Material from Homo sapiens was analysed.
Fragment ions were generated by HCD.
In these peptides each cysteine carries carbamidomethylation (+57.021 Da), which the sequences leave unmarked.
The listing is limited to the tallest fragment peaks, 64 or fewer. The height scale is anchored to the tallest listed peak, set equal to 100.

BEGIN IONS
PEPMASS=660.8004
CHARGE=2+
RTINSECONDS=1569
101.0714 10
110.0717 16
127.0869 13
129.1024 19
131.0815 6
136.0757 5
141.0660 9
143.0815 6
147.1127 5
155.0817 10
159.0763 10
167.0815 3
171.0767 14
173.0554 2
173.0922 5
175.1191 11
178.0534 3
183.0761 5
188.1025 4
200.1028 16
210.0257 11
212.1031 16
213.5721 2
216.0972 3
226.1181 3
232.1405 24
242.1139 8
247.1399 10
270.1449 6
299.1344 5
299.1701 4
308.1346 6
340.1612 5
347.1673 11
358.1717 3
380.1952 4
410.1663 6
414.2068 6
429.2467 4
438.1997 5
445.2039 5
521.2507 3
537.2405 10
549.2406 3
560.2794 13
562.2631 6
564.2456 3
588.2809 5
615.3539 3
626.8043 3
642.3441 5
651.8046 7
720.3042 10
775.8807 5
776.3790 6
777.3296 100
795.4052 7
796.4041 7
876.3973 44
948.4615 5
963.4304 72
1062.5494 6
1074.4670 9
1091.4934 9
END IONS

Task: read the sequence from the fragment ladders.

The precursor ion (m/z 660.8004, charge 2+) has a neutral mass of 1319.586 Da.

y ladder from the C-terminus, baseline water + proton = 19.018:
y1 175.1191: +156.1013 = R
y2 232.1405: +57.0214 = G
y3 347.1673: +115.0268 = D
y5 560.2794: +213.1121 = a gap that may be G + R, or N + V (this step gives no order)
y6 720.3042: +160.0248 = C(+57.02)
y7 777.3296: +57.0254 = G
y8 876.3973: +99.0677 = V
y9 963.4304: +87.0331 = S
y10 1091.4934: +128.0630 = Q
The gap from the last y ion to the whole peptide (MH+) is 229.10, which corresponds to a gap that may be Q + T (this step gives no order)

The b-ion series, read from the N-terminus, with a start of 1.007 (one proton):
b2 159.0763: +158.0690 = a gap that may be A + S, or G + T (this step gives no order)
b4 358.1717: +199.0954 = a gap that may be A + Q (this step gives no order)
b5 445.2039: +87.0322 = S

Given the precursor mass, the b ion at 159.0763 and the y ion at 1091.4934 break bonds that are 71.03 apart: A

These steps get as far as [158.0690]AQSVGC[213.1121]DGR, leaving the gaps open.

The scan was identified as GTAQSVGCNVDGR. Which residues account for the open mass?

158.0690 Da is GT, whose residues add up to 158.069.
213.1121 Da is NV, whose residues add up to 213.111.
Peptide mass: 1319.589 Da (calculated).

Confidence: high
Peak identities:
175.1191	y1
232.1405	y2
347.1673	y3
560.2794	y5
720.3042	y6
777.3296	y7
876.3973	y8
963.4304	y9
1091.4934	y10
159.0763	b2
358.1717	b4
445.2039	b5
1074.4670	y10-NH3
537.2405	y10-H2O++
141.0660	b2-H2O
212.1031	b3-H2O
340.1612	b4-H2O
131.0815	a2
155.0817	internal TA-H2O
173.0554	internal DG
173.0922	internal TA
188.1025	internal QS-CO
200.1028	internal AQ
216.0972	internal QS
101.0714	immonium Q